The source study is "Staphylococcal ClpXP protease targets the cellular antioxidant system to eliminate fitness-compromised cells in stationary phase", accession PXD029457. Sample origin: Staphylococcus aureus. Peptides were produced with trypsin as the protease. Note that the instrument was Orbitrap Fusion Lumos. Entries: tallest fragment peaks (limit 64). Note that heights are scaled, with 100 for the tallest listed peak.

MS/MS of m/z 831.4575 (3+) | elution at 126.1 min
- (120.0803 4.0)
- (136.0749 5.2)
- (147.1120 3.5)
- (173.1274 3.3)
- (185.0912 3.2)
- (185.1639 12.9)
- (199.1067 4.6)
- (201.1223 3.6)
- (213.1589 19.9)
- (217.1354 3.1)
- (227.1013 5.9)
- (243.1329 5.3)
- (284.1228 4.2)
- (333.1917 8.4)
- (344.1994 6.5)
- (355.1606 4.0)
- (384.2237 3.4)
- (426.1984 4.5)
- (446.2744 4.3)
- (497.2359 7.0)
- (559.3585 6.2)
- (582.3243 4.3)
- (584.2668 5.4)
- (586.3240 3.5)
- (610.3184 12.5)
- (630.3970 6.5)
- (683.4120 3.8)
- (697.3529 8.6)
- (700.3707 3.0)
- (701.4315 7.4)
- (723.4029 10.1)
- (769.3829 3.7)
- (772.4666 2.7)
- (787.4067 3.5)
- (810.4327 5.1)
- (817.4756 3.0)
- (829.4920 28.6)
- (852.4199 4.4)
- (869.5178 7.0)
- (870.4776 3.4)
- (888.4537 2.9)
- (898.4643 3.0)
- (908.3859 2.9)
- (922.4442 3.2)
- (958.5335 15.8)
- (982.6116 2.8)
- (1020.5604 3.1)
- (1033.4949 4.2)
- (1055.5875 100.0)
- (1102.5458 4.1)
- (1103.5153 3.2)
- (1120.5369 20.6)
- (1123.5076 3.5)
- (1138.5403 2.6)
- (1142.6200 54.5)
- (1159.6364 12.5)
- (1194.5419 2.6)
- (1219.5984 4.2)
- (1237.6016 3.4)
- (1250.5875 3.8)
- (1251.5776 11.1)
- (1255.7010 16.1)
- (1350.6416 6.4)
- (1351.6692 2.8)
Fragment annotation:
683.41  y6
869.52  y8
982.61  y9
201.12  b2
1159.64  b23^2
173.13  a2
Possible peptides:
#1 TVGSLPSHDGLVSM(ox)LLSVLQAPVR, 0.60